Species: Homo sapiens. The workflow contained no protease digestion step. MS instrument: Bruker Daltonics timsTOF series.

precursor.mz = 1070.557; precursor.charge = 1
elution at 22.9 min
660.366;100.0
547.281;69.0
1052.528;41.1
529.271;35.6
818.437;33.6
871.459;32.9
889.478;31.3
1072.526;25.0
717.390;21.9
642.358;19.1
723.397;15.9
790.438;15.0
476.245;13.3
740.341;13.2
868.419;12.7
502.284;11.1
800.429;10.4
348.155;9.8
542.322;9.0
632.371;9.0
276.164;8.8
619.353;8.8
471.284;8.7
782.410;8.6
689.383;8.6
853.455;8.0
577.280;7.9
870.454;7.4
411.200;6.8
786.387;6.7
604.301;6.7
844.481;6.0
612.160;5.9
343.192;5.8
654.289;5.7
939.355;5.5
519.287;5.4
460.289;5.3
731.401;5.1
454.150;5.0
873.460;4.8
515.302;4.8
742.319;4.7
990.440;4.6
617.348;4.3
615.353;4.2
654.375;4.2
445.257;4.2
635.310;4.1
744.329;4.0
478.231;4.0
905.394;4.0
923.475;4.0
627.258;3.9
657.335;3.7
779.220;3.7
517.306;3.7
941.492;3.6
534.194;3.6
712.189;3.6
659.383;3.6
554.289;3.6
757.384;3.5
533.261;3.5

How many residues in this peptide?
A total of 10 residues.

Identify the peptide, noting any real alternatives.
EAFKAIGTAY
Reliability: fairly confident
Other contenders: none

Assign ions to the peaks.
276.16: int(FK)
343.19: int(AIGT)
348.16: b3
460.29: int(FKAI)
476.25: b4
519.29: a5
529.27: b5-H2O
547.28: b5
577.28: y6-H2O
632.37: a6
642.36: b6-H2O
660.37: b6
689.38: a7
717.39: b7
723.40: y7
790.44: a8
800.43: b8-H2O
818.44: b8
853.46: y8-NH3
870.45: y8
871.46: b9-H2O
889.48: b9
923.48: y9-H2O
941.49: y9
1052.53: precursor-H2O

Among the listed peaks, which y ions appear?
y7, y8 and y9.

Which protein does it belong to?
DnaJ homolog subfamily B member 12 (DNAJB12, Q9NXW2), residues 149 to 158.

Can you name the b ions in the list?
b3, b4, b5, b6, b7, b8 and b9.

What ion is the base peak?
The m/z 660.366 peak is b6, meaning the first 6 residues (EAFKAI), charge 1+.